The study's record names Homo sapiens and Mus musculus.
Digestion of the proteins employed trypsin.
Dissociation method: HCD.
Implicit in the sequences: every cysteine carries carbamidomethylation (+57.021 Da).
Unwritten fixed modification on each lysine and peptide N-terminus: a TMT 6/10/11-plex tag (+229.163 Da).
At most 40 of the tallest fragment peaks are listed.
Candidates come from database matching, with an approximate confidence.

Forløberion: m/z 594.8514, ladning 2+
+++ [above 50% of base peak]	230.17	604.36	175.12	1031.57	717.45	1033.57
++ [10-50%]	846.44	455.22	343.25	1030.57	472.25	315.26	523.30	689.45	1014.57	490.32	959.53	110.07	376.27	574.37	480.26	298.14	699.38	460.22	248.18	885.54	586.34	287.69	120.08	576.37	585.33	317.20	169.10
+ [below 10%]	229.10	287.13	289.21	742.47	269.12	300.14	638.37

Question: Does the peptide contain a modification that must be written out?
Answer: None.

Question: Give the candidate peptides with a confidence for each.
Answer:
1) LFNIPAER (prob. 99%)

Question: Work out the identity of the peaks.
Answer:
imm(F): 120.08
int(PA): 169.10
y1: 175.12
whole tag: 230.17
y2-NH3: 287.13
int(PAE): 298.14
a1: 315.26
b1: 343.25
y4-NH3: 455.22
y4: 472.25
b2: 490.32
a3: 576.37
y5: 585.33
parent-NH3 2+: 586.34
b3: 604.36
a4: 689.45
y6: 699.38
b4: 717.45
y7: 846.44
b6: 885.54

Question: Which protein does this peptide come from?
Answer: Ubiquitin carboxyl-terminal hydrolase 4 (USP4, Q13107, Homo sapiens), residues 172 to 179; the same sequence is also encoded elsewhere (other genes: 1).

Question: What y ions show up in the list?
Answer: y1, y4, y5, y6 and y7.